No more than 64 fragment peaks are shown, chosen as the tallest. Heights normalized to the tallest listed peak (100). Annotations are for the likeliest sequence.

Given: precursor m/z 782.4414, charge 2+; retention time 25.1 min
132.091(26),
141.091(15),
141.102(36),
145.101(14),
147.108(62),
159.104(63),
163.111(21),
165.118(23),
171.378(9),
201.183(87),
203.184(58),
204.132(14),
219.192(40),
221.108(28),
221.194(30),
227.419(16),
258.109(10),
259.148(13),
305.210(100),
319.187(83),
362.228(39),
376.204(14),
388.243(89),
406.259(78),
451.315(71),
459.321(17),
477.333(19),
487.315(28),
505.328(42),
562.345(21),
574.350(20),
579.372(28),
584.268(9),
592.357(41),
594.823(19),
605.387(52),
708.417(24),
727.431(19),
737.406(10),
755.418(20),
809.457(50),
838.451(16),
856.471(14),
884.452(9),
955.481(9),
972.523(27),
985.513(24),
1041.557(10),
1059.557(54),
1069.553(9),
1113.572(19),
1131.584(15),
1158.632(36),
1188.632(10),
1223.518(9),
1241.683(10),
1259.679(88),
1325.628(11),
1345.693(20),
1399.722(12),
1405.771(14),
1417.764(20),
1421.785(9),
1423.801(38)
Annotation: y1 at 451.315, y2 at 579.372, y3 at 708.417, y4 at 809.457, y5 at 972.523, y6 at 1059.557, y7 at 1158.632, b1 at 406.259, b2 at 505.328, b3 at 592.357, b4 at 755.418, b5 at 856.471, b6 at 985.513, b7 at 1113.572, y2-NH3 at 562.345, y6-H2O at 1041.557, b2-H2O at 487.315, b3-H2O at 574.350, b4-H2O at 737.406, b5-H2O at 838.451, a2 at 477.333, a4 at 727.431, cleaved tag at 305.210
Sequence: (+304.21)-TVSYTEQK(+304.21)
Confidence in the match: high
PTMs: an iTRAQ 8-plex tag on the N-terminus and an iTRAQ 8-plex tag on K8
Chemical formula: C55[13C]14H114N16[15N]2O22
Calculated mass: 1562.8765 Da
Intensity explained: 40%

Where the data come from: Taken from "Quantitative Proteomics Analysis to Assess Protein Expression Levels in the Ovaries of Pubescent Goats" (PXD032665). Sample: Capra hircus. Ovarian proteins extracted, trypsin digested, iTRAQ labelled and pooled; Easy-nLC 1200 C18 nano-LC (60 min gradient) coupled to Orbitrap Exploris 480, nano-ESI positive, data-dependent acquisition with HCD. The sample: strain: Anhui white goat; material: ovary; itraq mix: prepubertal and pubertal ovaries. enzyme=trypsin.